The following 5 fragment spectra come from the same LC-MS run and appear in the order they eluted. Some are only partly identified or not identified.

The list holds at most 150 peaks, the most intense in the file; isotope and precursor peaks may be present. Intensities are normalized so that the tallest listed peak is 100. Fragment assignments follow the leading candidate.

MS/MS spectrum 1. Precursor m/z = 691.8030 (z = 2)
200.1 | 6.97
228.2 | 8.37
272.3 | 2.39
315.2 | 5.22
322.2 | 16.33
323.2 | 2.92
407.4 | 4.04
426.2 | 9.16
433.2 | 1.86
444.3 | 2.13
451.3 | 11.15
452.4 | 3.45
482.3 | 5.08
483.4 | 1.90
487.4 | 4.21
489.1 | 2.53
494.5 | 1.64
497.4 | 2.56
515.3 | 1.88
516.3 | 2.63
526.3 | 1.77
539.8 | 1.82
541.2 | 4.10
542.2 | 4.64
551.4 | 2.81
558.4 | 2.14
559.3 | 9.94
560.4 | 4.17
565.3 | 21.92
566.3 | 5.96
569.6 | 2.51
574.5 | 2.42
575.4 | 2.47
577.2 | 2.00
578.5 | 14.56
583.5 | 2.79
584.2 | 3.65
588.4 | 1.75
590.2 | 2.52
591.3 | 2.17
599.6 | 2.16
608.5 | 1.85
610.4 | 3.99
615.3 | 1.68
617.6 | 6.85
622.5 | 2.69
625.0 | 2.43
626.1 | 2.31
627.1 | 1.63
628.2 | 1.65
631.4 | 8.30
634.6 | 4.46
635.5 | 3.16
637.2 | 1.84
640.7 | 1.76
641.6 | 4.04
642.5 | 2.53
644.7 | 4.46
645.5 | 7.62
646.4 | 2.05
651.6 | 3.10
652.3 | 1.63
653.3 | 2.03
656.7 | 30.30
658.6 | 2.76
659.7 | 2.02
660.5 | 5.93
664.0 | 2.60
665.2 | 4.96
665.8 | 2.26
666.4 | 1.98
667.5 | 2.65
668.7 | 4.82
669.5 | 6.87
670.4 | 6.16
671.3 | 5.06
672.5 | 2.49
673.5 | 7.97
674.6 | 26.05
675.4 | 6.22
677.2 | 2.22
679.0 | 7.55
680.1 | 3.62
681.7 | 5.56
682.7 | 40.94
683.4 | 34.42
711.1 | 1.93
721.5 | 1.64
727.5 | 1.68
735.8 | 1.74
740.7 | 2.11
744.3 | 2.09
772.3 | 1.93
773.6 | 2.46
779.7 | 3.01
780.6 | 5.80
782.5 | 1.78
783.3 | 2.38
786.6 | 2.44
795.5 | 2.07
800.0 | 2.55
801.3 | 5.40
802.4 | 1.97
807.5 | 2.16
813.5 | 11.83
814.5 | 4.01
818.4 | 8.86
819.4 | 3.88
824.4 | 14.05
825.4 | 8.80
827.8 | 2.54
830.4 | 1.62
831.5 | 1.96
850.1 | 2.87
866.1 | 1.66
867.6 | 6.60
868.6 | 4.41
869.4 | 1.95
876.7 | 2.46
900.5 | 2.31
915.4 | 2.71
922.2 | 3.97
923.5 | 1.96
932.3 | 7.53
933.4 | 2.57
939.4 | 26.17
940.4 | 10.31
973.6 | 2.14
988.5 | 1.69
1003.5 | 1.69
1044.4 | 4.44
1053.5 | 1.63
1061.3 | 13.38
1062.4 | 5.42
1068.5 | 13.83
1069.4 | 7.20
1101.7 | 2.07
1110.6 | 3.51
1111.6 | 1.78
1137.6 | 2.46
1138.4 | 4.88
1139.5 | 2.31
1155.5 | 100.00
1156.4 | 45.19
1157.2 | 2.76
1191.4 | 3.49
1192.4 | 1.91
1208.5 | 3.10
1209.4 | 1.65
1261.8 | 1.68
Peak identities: y2 = 322.2 | y3 = 451.3 | y4 = 565.3 | y6 = 824.4 | y7 = 939.4 | y8 = 1068.5 | y9 = 1155.5 | y9++ = 578.5 | b2 = 228.2 | b3 = 315.2 | b4 = 444.3 | b5 = 559.3 | b7 = 818.4 | b8 = 932.3 | b9 = 1061.3 | b10 = 1208.5 | y9-NH3 = 1138.4 | b4-H2O = 426.2 | b7-NH3 = 801.3 | b8-NH3 = 915.4 | b9-NH3 = 1044.4 | a2 = 200.1 | parent-H2O++ = 682.7 | y3 isotope = 452.4 | b5 isotope = 560.4 | y4 isotope = 566.3 | b7-NH3 isotope = 802.4 | b7 isotope = 819.4 | y6 isotope = 825.4 | b8 isotope = 933.4 | y7 isotope = 940.4 | b9 isotope = 1062.4 | y8 isotope = 1069.4 | y9-NH3 isotope = 1139.5 | y9 isotope = 1156.4 | b10 isotope = 1209.4
Possible sequences:
  (+57.02)-GISEDQMNEFR 60%

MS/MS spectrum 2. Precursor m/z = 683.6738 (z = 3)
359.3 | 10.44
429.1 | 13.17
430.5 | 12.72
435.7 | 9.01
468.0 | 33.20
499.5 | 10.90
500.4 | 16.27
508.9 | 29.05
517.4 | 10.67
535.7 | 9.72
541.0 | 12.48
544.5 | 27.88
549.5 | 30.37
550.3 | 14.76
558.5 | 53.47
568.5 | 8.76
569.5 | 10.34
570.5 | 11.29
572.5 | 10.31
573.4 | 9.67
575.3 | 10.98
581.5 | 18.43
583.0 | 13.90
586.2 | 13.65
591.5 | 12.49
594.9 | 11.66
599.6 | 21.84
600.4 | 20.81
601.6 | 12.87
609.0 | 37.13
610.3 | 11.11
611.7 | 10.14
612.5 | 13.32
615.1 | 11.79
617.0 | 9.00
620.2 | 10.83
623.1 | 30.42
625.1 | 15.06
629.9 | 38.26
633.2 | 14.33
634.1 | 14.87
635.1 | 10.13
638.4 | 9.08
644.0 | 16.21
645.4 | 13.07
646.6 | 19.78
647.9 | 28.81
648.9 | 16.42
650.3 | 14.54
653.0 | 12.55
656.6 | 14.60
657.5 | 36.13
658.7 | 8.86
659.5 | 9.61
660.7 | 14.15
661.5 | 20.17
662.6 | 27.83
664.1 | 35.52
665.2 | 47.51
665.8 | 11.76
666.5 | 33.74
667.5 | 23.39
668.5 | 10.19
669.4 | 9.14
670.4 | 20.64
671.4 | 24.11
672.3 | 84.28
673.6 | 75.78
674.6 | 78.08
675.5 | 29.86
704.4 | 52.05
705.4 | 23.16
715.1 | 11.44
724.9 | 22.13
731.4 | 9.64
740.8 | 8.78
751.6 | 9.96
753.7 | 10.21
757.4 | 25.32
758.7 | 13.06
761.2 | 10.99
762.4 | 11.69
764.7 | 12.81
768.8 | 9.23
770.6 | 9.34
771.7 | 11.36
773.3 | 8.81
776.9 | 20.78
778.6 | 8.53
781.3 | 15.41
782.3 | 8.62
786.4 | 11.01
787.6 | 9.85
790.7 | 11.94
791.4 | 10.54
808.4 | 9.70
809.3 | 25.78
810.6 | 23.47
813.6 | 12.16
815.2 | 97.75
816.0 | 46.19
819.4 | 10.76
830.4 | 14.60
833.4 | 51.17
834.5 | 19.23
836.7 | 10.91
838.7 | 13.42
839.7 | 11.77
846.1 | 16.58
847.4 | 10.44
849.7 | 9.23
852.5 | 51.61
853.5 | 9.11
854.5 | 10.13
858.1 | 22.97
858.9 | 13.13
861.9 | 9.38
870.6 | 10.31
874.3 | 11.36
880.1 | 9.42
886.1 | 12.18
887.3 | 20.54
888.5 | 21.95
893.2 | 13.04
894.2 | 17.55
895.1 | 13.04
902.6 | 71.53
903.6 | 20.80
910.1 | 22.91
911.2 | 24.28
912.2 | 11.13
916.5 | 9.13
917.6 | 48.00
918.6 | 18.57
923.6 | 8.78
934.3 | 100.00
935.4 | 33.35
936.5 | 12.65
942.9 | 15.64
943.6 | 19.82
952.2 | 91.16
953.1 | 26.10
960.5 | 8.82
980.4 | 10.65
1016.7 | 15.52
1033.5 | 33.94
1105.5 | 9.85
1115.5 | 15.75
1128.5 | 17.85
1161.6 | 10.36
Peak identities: y3 = 359.3 | y5 = 544.5 | y6 = 704.4 | y7 = 833.4 | y8 = 934.3 | y8++ = 468.0 | y9 = 1033.5 | y9++ = 517.4 | y10 = 1161.6 | y10++ = 581.5 | b4 = 429.1 | b7 = 757.4 | b8 = 888.5 | b10 = 1115.5 | b10++ = 558.5 | b11++ = 609.0 | b12++ = 673.6 | b15++ = 846.1 | b16++ = 902.6 | b17++ = 952.2 | y6 isotope = 705.4 | y7 isotope = 834.5 | y8 isotope = 935.4
Possible sequences:
  KN(+0.98)GQTNIMQVTEC(+57.02)NAIVK 80%
  KNGQTN(+0.98)IMQVTEC(+57.02)NAIVK 10%
The doubt is over which residue is modified.

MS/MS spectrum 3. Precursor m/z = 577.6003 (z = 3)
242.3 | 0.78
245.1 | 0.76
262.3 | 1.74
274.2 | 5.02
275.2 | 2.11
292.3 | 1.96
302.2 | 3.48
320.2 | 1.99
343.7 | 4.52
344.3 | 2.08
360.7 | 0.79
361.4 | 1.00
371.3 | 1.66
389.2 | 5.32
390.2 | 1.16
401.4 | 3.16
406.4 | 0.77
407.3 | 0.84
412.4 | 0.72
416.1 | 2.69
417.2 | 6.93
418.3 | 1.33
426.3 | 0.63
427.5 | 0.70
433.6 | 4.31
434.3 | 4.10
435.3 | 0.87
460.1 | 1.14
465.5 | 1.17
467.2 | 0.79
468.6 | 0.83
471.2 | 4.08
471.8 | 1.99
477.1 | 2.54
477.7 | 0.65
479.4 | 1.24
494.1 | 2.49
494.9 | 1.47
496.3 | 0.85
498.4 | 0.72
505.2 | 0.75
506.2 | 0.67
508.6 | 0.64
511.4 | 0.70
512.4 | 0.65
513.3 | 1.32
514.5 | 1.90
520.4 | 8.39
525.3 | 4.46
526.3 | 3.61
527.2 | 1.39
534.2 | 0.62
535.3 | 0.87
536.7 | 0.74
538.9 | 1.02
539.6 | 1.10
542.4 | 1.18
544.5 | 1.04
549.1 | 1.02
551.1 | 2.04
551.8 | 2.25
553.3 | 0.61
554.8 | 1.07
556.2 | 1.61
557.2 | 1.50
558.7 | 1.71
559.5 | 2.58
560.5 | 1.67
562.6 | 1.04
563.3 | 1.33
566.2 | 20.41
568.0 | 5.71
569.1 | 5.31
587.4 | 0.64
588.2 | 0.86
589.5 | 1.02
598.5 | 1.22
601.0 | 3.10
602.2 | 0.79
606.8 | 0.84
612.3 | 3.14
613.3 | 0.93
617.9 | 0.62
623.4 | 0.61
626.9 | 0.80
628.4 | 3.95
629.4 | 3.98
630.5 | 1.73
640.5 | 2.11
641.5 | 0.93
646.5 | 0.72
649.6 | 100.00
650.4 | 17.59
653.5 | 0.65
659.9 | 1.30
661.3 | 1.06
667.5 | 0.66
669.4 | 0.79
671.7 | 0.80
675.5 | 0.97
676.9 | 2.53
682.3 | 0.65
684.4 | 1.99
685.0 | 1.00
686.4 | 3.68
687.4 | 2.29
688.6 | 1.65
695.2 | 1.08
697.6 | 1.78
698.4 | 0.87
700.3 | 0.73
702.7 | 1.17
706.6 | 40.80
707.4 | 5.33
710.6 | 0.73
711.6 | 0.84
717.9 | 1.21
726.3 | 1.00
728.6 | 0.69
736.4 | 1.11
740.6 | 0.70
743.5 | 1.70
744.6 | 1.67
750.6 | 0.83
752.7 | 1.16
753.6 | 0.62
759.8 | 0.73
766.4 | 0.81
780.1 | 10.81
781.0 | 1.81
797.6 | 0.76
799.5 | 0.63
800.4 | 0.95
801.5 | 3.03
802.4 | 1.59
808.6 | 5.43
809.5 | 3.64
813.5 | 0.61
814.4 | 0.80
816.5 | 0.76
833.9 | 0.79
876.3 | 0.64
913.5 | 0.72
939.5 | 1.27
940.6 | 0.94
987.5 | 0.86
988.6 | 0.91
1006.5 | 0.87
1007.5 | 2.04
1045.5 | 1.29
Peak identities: y5 = 686.4 | y5++ = 343.7 | y6 = 801.5 | y10++ = 601.0 | y11++ = 649.6 | y12++ = 706.6 | y13++ = 780.1 | y13+++ = 520.4 | y14++ = 808.6 | b4-NH3 = 417.2 | b6-H2O = 612.3 | b4-NH3 isotope = 418.3 | b6-H2O isotope = 613.3 | y6 isotope = 802.4
Possible sequences:
  N(+0.98)GFNPVNSVDPYNHR 95%

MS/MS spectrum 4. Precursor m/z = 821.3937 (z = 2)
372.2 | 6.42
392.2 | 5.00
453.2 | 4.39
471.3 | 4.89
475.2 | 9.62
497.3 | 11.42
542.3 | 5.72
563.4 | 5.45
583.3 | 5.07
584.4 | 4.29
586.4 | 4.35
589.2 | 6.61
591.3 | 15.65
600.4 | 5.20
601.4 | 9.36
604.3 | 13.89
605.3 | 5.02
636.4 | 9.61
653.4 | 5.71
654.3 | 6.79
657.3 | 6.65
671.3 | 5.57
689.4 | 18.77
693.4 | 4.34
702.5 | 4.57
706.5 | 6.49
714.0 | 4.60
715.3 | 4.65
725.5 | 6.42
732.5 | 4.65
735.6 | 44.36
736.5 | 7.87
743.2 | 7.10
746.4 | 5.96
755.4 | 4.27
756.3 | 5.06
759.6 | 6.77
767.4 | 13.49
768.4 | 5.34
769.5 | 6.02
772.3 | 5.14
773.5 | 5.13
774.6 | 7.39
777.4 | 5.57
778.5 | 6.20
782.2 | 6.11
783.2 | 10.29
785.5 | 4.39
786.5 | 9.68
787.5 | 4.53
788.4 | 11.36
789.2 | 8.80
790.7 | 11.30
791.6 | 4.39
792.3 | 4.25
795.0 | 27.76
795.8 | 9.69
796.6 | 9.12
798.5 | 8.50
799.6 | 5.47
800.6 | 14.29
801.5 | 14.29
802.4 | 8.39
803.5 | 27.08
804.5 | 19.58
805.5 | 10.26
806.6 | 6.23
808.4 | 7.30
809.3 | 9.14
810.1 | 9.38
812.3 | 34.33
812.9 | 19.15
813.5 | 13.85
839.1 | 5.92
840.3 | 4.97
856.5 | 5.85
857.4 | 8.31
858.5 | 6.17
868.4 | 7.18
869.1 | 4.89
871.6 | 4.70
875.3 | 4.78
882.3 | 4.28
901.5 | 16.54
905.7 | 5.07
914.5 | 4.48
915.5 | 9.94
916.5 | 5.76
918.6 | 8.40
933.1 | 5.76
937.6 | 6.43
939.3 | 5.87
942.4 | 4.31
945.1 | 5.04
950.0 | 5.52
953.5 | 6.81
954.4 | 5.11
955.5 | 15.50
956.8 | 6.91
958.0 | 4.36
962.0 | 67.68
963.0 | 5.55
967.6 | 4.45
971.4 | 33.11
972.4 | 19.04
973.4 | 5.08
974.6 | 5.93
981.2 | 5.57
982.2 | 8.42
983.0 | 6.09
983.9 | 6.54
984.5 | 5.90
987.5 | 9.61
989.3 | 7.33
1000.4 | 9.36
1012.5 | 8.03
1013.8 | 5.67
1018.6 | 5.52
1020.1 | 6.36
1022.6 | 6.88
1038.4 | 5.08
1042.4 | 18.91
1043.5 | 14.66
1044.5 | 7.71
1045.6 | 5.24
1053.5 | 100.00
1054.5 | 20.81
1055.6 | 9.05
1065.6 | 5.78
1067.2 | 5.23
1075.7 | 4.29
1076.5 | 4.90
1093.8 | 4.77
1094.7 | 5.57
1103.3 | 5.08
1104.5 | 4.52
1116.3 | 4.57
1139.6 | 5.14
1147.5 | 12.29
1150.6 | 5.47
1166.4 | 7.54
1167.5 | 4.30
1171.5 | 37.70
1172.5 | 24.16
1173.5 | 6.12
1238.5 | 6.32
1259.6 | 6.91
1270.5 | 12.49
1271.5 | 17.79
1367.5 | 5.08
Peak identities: -
Possible sequences: no reliable match

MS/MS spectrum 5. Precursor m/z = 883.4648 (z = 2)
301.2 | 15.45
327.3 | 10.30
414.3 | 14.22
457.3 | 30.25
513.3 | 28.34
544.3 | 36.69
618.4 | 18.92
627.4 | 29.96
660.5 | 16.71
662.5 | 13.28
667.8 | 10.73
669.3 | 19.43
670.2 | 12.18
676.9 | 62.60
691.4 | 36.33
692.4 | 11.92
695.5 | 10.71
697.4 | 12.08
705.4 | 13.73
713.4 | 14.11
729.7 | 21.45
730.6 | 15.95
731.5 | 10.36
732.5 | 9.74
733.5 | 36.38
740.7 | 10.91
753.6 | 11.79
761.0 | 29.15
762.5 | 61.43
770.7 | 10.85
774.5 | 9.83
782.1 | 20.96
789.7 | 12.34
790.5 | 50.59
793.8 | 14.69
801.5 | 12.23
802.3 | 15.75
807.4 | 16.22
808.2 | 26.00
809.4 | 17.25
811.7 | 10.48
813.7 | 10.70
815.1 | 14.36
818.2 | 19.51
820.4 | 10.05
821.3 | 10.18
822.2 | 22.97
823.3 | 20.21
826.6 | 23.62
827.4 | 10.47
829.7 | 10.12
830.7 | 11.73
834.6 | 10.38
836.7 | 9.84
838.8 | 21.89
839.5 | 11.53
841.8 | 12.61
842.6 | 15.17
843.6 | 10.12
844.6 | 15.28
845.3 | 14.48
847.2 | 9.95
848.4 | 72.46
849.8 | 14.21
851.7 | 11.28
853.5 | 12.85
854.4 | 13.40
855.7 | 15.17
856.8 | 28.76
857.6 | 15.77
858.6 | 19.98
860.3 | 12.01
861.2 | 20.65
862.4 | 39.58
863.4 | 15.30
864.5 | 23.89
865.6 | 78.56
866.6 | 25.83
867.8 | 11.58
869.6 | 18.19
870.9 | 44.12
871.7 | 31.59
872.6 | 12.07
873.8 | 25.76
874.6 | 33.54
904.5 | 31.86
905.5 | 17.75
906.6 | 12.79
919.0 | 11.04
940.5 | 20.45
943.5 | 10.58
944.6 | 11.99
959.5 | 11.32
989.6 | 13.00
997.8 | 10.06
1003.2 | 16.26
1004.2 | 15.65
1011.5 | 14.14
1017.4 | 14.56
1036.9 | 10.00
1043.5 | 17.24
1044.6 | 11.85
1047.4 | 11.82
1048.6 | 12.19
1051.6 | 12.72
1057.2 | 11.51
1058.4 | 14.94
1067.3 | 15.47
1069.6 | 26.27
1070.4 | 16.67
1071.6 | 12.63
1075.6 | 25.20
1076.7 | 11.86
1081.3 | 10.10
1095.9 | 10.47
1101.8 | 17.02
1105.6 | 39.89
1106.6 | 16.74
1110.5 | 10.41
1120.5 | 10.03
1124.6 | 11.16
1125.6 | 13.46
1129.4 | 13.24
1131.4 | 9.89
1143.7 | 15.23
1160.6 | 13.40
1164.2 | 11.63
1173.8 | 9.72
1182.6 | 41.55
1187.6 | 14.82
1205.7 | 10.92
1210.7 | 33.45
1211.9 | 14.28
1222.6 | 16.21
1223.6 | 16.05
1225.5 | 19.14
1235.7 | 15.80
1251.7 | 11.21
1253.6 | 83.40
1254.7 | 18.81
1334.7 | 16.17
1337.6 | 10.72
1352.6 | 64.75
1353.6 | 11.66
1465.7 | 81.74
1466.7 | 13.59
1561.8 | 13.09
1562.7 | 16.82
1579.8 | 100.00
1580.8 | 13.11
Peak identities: y3 = 301.2 | y4 = 414.3 | y5 = 513.3 | y7 = 697.4 | y14++ = 762.5 | b9 = 1069.6 | b11 = 1253.6 | b12 = 1352.6 | b12++ = 676.9 | b13 = 1465.7 | b13++ = 733.5 | b14 = 1579.8 | b14++ = 790.5 | b12-H2O = 1334.7 | b14-H2O = 1561.8 | b14-NH3 = 1562.7 | y11 or b10 = 1182.6 | parent-H2O++ = 874.6 | b9 isotope = 1070.4 | b11 isotope = 1254.7 | b12 isotope = 1353.6 | b13 isotope = 1466.7 | b14 isotope = 1580.8
Possible sequences:
  ELPDEDKIELAVINPA 99%

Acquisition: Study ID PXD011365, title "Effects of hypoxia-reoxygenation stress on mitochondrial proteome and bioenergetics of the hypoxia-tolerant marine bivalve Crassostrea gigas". The analysed material came from Magallana gigas. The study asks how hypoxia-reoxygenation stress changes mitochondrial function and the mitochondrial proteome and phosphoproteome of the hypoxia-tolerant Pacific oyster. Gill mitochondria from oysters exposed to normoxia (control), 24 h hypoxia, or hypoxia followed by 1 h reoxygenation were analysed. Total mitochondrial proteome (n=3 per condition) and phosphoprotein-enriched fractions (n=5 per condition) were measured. Gill mitochondria isolated; total proteins separated by 1D PAGE and in-gel trypsin digested (LTQ Orbitrap Classic), or phosphoproteins enriched with Pro-Q Diamond, short 1D PAGE cleanup, in-gel digestion, StageTips; C18 nanoLC, data-dependent CID MS/MS on LTQ Orbitrap Velos. Experimental condition: material: gill mitochondria; extract: phosphoprotein-enriched mitochondrial proteins. The digestion used trypsin. MS2 fragmentation method: CID. Fragment tolerance: 0.5 m/z.